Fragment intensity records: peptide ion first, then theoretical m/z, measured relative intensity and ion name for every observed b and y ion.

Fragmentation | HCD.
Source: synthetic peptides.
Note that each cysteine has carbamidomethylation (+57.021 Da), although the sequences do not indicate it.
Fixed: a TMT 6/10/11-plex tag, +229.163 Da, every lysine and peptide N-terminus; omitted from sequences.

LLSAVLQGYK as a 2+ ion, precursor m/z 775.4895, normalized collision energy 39
343.2543/100 "b1" | 376.2757/52 "y1" | 456.3383/56 "b2"
539.3391/20 "y2" | 543.3704/51 "b3" | 596.3605/69 "y3"
614.4075/76 "b4" | 713.4759/78 "b5" | 724.4191/41 "y4"
826.5599/34 "b6" | 837.5032/53 "y5" | 936.5716/18 "y6"
954.6185/21 "b7" | 1007.6087/14 "y7" | 1011.6400/11 "b8"
1094.6407/27 "y8" | 1174.7034/6 "b9" | 1207.7247/22 "y9"

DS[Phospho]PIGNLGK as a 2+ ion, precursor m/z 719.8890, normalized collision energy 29
345.1971/50 "b1" | 376.2757/14 "y1" | 433.2972/25 "y2"
464.2949/1 "y7^2+" | 512.1955/57 "b2" | 546.3813/11 "y3"
660.4242/10 "y4" | 717.4457/32 "y5" | 722.3323/10 "b4"
779.3538/3 "b5" | 830.5297/3 "y6" | 893.3967/3 "b6"
927.5825/100 "y7" | 1006.4808/3 "b7" | 1063.5022/1 "b8"
1094.5808/4 "y8"

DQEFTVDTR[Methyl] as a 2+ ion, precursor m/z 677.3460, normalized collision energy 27
189.1346/3 "y1" | 290.1823/100 "y2" | 345.1971/4 "b1"
473.2557/1 "b2" | 602.2983/3 "b3" | 749.3668/2 "b4"
752.3937/2 "y6" | 850.4144/2 "b5" | 949.4828/2 "b6"
1009.4949/2 "y8" | 1064.5098/45 "b7" | 1165.5575/1 "b8"

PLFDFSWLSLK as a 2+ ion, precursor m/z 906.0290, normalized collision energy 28
376.2757/60 "y1" | 440.3070/40 "b2" | 489.3598/20 "y2"
576.3918/60 "y3" | 587.3754/20 "b3" | 689.4759/20 "y4"
702.4024/100 "b4" | 849.4708/20 "b5" | 875.5552/20 "y5"
936.5028/20 "b6" | 962.5872/20 "y6" | 1109.6556/80 "y7"
1122.5822/20 "b7" | 1224.6826/20 "y8" | 1235.6663/40 "b8"
1371.7510/40 "y9"

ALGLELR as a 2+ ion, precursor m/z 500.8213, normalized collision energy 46
175.1190/86 "y1" | 288.2030/71 "y2" | 301.2073/41 "b1"
414.2914/24 "b2" | 417.2456/3 "y3" | 471.3128/100 "b3"
530.3297/2 "y4" | 584.3969/41 "b4" | 587.3511/8 "y5"
700.4352/9 "y6" | 713.4395/23 "b5"

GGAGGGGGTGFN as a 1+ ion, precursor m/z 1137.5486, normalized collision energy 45
133.0608/12 "y1" | 280.1292/4 "y2" | 287.1917/68 "b1"
344.2131/100 "b2" | 415.2502/56 "b3" | 472.2717/44 "b4"
529.2932/34 "b5" | 586.3146/27 "b6" | 643.3361/22 "b7"
700.3575/14 "b8" | 801.4053/3 "b9"

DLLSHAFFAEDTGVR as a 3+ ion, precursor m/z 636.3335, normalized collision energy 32
175.1190/6 "y1" | 331.2088/2 "y3" | 345.1971/3 "b1"
398.2318/96 "b5^2+" | 432.2565/30 "y4" | 433.7503/100 "b6^2+"
458.2812/5 "b2" | 507.2845/37 "b7^2+" | 547.2834/10 "y5"
571.3653/15 "b3" | 580.8187/14 "b8^2+" | 616.3373/7 "b9^2+"
625.3016/4 "y11^2+" | 658.3973/60 "b4" | 668.8177/1 "y12^2+"
676.3260/18 "y6" | 680.8586/3 "b10^2+" | 738.3721/8 "b11^2+"
747.3632/40 "y7" | 795.4562/7 "b5" | 817.4066/2 "b13^2+"
866.4933/4 "b6" | 894.4316/51 "y8" | 1013.5618/1 "b7"
1041.5000/48 "y9" | 1112.5371/26 "y10"